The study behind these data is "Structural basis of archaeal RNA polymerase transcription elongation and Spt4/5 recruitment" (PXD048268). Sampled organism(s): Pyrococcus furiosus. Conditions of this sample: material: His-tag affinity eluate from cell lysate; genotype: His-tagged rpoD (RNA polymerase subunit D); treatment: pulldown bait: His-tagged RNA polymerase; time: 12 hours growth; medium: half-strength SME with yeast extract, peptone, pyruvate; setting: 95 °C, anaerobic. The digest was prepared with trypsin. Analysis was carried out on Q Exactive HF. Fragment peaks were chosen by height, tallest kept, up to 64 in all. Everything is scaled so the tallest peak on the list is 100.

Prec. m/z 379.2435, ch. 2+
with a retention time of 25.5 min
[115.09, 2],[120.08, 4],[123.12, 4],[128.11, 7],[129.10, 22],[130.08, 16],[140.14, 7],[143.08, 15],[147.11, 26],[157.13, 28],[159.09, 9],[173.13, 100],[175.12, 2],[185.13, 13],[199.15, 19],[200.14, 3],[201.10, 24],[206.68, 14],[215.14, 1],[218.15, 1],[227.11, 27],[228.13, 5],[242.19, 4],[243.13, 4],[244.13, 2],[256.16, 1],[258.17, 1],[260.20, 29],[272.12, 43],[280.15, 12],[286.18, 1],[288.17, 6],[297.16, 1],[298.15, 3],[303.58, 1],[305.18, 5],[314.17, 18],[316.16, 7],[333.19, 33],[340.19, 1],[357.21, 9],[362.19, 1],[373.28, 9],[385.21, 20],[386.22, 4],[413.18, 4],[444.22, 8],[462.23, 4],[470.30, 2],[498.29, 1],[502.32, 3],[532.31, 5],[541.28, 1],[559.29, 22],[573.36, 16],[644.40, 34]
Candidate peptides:
* IAAEILK [very high, 99%]
Formula: C35H64N8O10; Precursor error: -2.8 ppm; Explained intensity: 42%; Backbone bonds with an ion: 6 of 6; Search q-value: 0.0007; Protein: Large ribosomal subunit protein eL19 (rpl19e, Q8U016); Taxon: Pyrococcus furiosus; Precursor neutral mass: 756.472 Da; Stretches of unproven order: none
Ions assigned: 129.10: y1-H2O, 147.11: y1, 157.13: a2, 185.13: b2, 242.19: y2-H2O, 256.16: b3, 260.20: y2, 272.12: internal AAE, 314.17: internal AEI, 357.21: a4, 373.28: y3, 385.21: b4, 470.30: a5, 498.29: b5, 502.32: y4, 573.36: y5, 644.40: y6